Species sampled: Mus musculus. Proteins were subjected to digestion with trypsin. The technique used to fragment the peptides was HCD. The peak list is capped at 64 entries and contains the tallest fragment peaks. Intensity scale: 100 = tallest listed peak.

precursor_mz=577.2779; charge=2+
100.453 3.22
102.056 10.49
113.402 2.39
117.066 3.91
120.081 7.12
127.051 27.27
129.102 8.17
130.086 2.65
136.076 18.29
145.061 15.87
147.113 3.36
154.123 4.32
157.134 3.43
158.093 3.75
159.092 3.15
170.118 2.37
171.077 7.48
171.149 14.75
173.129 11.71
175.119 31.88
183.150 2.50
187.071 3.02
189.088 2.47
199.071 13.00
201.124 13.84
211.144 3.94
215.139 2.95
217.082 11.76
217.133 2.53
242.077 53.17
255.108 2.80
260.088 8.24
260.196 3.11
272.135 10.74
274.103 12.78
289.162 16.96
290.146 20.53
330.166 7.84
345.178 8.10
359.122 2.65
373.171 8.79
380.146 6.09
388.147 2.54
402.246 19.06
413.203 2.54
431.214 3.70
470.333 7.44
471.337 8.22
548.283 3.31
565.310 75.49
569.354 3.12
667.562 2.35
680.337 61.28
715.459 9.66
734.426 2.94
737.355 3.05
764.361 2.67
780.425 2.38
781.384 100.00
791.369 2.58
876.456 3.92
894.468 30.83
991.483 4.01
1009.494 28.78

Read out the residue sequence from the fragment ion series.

Precursor m/z 577.2779, charge 2+, neutral mass 1152.541 Da.

Reading from the C-terminal end, the y series starts at water plus a proton (19.018):
y1 175.119: +156.101 = R
y2 289.162: +114.043 = N
y3 402.246: +113.084 = L/I
y4 565.310: +163.064 = Y
y5 680.337: +115.027 = D
y6 781.384: +101.047 = T
y7 894.468: +113.084 = L/I
y8 1009.494: +115.026 = D
MH+ - last y ion: 144.05 = possibly G + S

b series read N-terminus first; origin at a proton (1.007):
b 145.061: +144.054 = possibly G + S
b 260.088: +115.027 = D
b 373.171: +113.083 = L/I

Partial sequence: <144.054>DLTDYLNR. Read L as L or I.

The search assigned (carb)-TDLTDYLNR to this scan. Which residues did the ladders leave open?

(carb)-T accounts for the 144.054 gap (calc. 144.053).
The peptide's calculated mass is 1152.541 Da.

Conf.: high, 90%
Marked peaks: 117.07 -> a1+; 136.08 -> Y immonium; 145.06 -> b1+; 158.09 -> y1-NH3+; 175.12 -> y1+; 189.09 -> internal TD-CO; 199.07 -> internal TD-H2O; 215.14 -> internal LT; 217.08 -> internal TD; 242.08 -> b2-H2O+; 260.09 -> b2+; 272.14 -> y2-NH3+; 289.16 -> y2+; 330.17 -> internal DLT; 345.18 -> a3+; 373.17 -> b3+; 380.15 -> internal TDY; 402.25 -> y3+; 548.28 -> y4-NH3+; 565.31 -> y4+; 680.34 -> y5+; 764.36 -> y6-NH3+; 781.38 -> y6+; 876.46 -> y7-H2O+; 894.47 -> y7+; 991.48 -> y8-H2O+; 1009.49 -> y8+